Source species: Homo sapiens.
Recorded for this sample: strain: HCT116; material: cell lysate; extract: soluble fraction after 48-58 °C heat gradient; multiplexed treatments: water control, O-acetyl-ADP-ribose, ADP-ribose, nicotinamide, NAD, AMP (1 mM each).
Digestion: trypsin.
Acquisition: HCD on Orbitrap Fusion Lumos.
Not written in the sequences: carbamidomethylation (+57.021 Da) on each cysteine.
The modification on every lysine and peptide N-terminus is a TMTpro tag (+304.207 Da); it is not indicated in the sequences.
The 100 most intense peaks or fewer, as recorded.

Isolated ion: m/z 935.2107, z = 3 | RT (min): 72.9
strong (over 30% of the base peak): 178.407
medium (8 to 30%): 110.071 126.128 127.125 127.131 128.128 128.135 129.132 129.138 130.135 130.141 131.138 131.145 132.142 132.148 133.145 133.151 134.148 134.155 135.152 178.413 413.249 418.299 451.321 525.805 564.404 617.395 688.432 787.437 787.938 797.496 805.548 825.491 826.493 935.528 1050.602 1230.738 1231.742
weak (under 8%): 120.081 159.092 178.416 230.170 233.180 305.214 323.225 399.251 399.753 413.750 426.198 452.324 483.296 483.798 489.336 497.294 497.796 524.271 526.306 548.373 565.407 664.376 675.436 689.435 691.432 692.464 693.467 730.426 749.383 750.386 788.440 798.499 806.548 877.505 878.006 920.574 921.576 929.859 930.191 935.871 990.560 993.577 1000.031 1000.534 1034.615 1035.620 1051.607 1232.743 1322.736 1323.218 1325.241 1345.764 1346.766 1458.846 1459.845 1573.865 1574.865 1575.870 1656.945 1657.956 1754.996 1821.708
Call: LAQAHPAGPPTLDPVNDLQLK, probability 90%
Chemical formula: C114[13C]14H209N29[15N]4O36
Theoretical neutral mass: 2802.5889 Da
Precursor mass error: +7.6 ppm
Share of listed intensity explained: 77%
Source protein: Superkiller complex protein 2 (SKIC2, Q15477)
Protein's organism: Homo sapiens
Order taken from the database: P6-A7, P10-T11, P14-V15
Marked peaks:
* 451.321 = y1
* 564.404 = y2
* 692.464 = y3
* 805.548 = y4
* 920.574 = y5
* 1034.615 = y6
* 1230.738 = y8
* 1656.945 = y12
* 877.505 = y13(2+)
* 418.299 = b1
* 489.336 = b2
* 617.395 = b3
* 688.432 = b4
* 825.491 = b5
* 413.249 = b5(2+)
* 993.577 = b7
* 497.294 = b7(2+)
* 1050.602 = b8
* 525.805 = b8(2+)
* 1345.764 = b11
* 1458.846 = b12
* 1573.865 = b13
* 787.437 = b13(2+)
* 1000.031 = b17(2+)
* 675.436 = y3-NH3
* 664.376 = b11-H2O(2+)
* 797.496 = a5
* 426.198 = internal DPVN
* 524.271 = internal PPTLD
* 110.071 = imm H
* 305.214 = cleaved tag
* 126.128 = tag reporter
* 127.125 = tag reporter
* 127.131 = tag reporter
* 128.128 = tag reporter
* 128.135 = tag reporter
* 129.132 = tag reporter
* 129.138 = tag reporter
* 130.135 = tag reporter
* 130.141 = tag reporter
* 131.138 = tag reporter
* 131.145 = tag reporter
* 132.142 = tag reporter
* 132.148 = tag reporter
* 133.145 = tag reporter
* 133.151 = tag reporter
* 134.148 = tag reporter
* 134.155 = tag reporter
* 135.152 = tag reporter
* 413.750 = b5(2+) M+1
* 452.324 = y1 M+1
* 497.796 = b7(2+) M+1
* 526.306 = b8(2+) M+1
* 565.407 = y2 M+1
* 689.435 = b4 M+1
* 693.467 = y3 M+1
* 787.938 = b13(2+) M+1
* 788.440 = b13(2+) M+2
* 798.499 = a5 M+1
* 806.548 = y4 M+1
* 826.493 = b5 M+1
* 878.006 = y13(2+) M+1
* 921.576 = y5 M+1
* 1000.534 = b17(2+) M+1
* 1035.620 = y6 M+1
* 1051.607 = b8 M+1
* 1231.742 = y8 M+1
* 1232.743 = y8 M+2
* 1346.766 = b11 M+1
* 1459.845 = b12 M+1
* 1574.865 = b13 M+1
* 1575.870 = b13 M+2
* 1657.956 = y12 M+1